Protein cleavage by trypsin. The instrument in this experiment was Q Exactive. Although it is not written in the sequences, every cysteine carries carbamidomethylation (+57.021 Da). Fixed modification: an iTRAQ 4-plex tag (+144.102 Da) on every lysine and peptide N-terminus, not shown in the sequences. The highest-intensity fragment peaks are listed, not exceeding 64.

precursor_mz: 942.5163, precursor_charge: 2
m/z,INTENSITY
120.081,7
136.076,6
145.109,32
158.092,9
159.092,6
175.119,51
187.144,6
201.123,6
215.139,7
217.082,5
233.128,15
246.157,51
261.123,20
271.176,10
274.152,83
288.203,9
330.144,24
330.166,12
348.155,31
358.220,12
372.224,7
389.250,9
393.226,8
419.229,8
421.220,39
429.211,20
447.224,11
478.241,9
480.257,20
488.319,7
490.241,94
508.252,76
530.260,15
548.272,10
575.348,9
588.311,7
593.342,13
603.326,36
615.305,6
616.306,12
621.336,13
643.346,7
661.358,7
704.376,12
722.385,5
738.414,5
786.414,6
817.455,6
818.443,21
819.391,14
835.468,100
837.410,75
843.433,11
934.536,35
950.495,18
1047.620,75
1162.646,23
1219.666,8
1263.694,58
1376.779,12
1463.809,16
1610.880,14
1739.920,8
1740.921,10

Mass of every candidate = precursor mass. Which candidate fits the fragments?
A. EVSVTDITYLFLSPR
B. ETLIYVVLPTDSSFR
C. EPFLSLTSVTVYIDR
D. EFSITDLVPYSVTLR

Chosen: D (EFSITDLVPYSVTLR).

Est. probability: 0.99
Ion assignments: [(120.081, "imm(F)"), (136.076, "imm(Y)"), (145.109, "cleaved tag"), (158.092, "y1-NH3"), (175.119, "y1"), (187.144, "internal IT-CO"), (201.123, "internal SI"), (215.139, "internal IT"), (217.082, "internal TD"), (233.128, "internal PY-CO"), (246.157, "a1"), (261.123, "internal PY"), (271.176, "y2-NH3"), (274.152, "b1"), (288.203, "y2"), (330.144, "internal PYS-H2O"), (330.166, "internal ITD"), (348.155, "internal PYS"), (372.224, "y3-NH3"), (389.250, "y3"), (393.226, "a2"), (421.220, "b2"), (447.224, "internal VPYS"), (480.257, "a3"), (488.319, "y4"), (490.241, "b3-H2O"), (508.252, "b3"), (548.272, "internal PYSVT"), (575.348, "y5"), (593.342, "a4"), (603.326, "b4-H2O"), (621.336, "b4"), (661.358, "internal PYSVTL"), (704.376, "b5-H2O"), (722.385, "b5"), (738.414, "y6"), (817.455, "y7-H2O"), (818.443, "y7-NH3"), (835.468, "y7"), (837.410, "b6"), (934.536, "y8"), (950.495, "b7"), (1047.620, "y9"), (1162.646, "y10"), (1263.694, "y11"), (1376.779, "y12"), (1463.809, "y13"), (1610.880, "y14")]